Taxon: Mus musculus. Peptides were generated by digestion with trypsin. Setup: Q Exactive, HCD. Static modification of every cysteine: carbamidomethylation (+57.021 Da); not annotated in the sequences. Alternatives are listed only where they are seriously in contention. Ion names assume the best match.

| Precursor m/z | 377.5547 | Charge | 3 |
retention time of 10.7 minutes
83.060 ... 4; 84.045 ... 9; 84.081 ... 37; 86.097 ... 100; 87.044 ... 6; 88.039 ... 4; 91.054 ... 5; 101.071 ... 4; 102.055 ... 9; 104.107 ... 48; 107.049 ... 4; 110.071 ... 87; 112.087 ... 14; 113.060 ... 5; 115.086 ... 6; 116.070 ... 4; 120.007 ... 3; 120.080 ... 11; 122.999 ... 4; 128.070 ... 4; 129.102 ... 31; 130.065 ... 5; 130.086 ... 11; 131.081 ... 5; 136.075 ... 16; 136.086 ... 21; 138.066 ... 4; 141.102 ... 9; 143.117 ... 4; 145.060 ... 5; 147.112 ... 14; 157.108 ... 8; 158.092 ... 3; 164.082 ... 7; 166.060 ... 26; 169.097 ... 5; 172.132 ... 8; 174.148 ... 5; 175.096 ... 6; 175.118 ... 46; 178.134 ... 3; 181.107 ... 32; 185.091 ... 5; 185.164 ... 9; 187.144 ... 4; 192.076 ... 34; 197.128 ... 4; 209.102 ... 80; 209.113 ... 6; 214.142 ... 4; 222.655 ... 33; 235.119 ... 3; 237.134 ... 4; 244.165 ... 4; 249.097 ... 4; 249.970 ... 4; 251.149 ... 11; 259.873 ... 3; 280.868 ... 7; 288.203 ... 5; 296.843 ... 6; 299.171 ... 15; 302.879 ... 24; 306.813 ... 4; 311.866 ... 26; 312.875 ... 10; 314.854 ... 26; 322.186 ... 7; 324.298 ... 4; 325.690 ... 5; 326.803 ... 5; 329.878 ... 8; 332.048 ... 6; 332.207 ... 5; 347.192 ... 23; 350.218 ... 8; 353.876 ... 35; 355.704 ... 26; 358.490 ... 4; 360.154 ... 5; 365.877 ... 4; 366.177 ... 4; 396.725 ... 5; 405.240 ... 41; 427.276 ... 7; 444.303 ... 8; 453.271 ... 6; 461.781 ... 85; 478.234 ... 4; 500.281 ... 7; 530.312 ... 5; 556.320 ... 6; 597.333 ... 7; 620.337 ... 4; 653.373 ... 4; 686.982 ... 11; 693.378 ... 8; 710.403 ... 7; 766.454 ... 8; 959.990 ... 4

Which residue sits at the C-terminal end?
It is arginine (R).

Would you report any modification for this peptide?
Modifications to report: none.

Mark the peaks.
y1+ 175.118; y3+ 444.303; y3++ 222.655; y5+ 710.403; y5++ 355.704; y6++ 405.240; y7++ 461.781; y8++ 530.312; y8+++ 353.876; b2+ 209.102; b3+ 322.186; y1-H2O+ 157.108; y1-NH3+ 158.092; y3-NH3+ 427.276; y3-NH3++ 214.142; y4-NH3+ 556.320; y5-NH3+ 693.378; y5-NH3++ 347.192; y6-NH3++ 396.725; y7-NH3++ 453.271; a2+ 181.107; int. VH 237.134; int. HL 251.149; int. HLV 350.218; int. VHE 366.177; E-H2O immonium 84.045; L/I immonium 86.097; E immonium 102.055; H immonium 110.071; R-NH3 immonium 112.087

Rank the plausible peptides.
AHLVHELRR (confidence 0.99)